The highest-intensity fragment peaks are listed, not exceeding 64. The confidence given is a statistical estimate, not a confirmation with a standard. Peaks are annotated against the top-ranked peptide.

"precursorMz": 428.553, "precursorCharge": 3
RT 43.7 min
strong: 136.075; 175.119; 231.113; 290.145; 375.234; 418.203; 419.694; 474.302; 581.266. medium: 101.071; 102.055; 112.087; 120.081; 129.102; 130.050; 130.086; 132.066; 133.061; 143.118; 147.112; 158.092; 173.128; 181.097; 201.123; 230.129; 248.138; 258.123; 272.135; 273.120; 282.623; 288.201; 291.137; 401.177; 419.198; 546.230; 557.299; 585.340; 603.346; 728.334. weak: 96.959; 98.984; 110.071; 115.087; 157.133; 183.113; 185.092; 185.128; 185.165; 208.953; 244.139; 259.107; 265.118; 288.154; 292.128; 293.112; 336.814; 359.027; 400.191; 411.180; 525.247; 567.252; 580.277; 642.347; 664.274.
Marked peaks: 102.055 imm. E, 112.087 imm. R-NH3, 136.075 imm. Y, 158.092 y1-NH3, 175.119 y1, 288.154 b2, 288.201 y2, 375.234 y3, 474.302 y4, 603.346 y5, 664.274 b5-NH3
Peptide matches:
1. TK(cm)YETEVSLR	fair
Neutral mass: 1282.637 Da

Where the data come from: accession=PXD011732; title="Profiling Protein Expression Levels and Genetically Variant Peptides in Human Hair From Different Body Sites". Sampled organism(s): Homo sapiens. Protein digestion was performed with trypsin. For these measurements the instrument was Q Exactive and fragmentation was done by HCD.